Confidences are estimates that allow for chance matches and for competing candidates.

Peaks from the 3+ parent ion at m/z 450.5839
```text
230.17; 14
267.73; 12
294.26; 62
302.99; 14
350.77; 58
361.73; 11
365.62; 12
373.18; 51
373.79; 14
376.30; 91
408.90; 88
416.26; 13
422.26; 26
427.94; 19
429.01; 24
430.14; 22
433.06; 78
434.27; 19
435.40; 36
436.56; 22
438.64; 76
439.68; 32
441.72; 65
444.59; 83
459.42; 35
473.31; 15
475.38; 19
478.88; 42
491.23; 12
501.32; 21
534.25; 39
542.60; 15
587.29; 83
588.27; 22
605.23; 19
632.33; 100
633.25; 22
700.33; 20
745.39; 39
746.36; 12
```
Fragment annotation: 376.30: y3, 433.06: y4, 534.25: y5, 267.73: y5^2, 605.23: y6, 302.99: y6^2, 501.32: b3, 632.33: b4, 745.39: b5, 373.18: b5^2, 408.90: b6^2, 459.42: b7^2, 700.33: y7-H2O, 478.88: b8-H2O^2, 473.31: a3, 416.26: y8-H2O^2 or y4-NH3, 444.59: prec-H2O^3, 633.25: b4+i, 746.36: b5+i
Sequences that fit:
#1 [TMT6plex]-VATMLATGSNR 0.99
Elemental formula: C53[13C]4H101N16[15N]O18S; Calculated mass: 1348.7336 Da; Explained intensity: 54%; Bonds covered: 6 of 10; Protein match: Growth hormone-inducible transmembrane protein (Ghitm, Q91VC9); Residues: 334-344; Protein's organism: Mus musculus; Precursor neutral mass: 1348.730 Da; Stretches of unproven order: V1-T3, S9-R11

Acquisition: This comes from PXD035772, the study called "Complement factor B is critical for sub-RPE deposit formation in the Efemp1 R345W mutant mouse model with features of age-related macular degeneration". Taxonomy: Mus musculus. Proteolysis was carried out with trypsin. Which instrument and fragmentation? Orbitrap Fusion Lumos and CID. Fragment tolerance: 0.5 m/z.